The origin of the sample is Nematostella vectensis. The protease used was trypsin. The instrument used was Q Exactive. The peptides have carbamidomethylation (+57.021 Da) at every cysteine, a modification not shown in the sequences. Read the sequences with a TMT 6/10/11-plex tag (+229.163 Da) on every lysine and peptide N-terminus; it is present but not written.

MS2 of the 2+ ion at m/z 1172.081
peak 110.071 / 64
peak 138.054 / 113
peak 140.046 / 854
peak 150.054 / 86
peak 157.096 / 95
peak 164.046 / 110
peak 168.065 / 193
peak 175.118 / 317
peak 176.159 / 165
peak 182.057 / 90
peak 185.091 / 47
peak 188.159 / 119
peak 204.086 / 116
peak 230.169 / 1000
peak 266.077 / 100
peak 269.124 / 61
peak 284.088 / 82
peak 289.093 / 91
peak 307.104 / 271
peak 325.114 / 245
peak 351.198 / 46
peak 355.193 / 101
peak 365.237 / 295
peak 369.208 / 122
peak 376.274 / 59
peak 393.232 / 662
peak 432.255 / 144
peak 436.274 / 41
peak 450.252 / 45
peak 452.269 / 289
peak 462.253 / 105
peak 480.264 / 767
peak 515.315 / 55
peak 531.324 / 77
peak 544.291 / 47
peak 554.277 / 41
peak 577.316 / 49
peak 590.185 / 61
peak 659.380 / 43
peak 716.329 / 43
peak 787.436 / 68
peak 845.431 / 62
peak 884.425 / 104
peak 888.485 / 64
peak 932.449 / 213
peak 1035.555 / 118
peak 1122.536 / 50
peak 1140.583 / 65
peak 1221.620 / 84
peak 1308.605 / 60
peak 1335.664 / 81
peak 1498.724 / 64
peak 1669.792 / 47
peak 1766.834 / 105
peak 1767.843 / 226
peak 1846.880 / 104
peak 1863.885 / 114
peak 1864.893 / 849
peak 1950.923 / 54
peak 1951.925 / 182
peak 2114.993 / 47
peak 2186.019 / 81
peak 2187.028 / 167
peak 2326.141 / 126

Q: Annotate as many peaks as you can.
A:
- 175.12: y1
- 432.26: y4
- 531.32: y5
- 659.38: y6
- 787.44: y7
- 888.49: y8
- 1035.56: y9
- 1221.62: y11
- 1335.66: y12
- 1498.72: y13
- 1669.79: y15
- 1766.83: y16
- 1863.89: y17
- 932.45: y17++
- 1950.92: y18
- 393.23: b1
- 480.26: b2
- 577.32: b3
- 845.43: b6
- 1122.54: b8
- 1308.61: b10
- 1846.88: y17-NH3
- 462.25: b2-H2O
- 365.24: a1
- 452.27: a2
- 157.10: internal VG
- 185.09: internal SP
- 269.12: internal PGN
- 230.17: intact tag

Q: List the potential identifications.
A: YSPPGNYNGEFTQQVGSIR 99%

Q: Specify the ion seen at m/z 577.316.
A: The peak at m/z 577.316 is the ion b3, which here means the first 3 residues (YSP), charge 1+.

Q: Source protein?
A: SCP domain-containing protein (NEMVEDRAFT_v1g102563, A7S310), residues 134 to 152.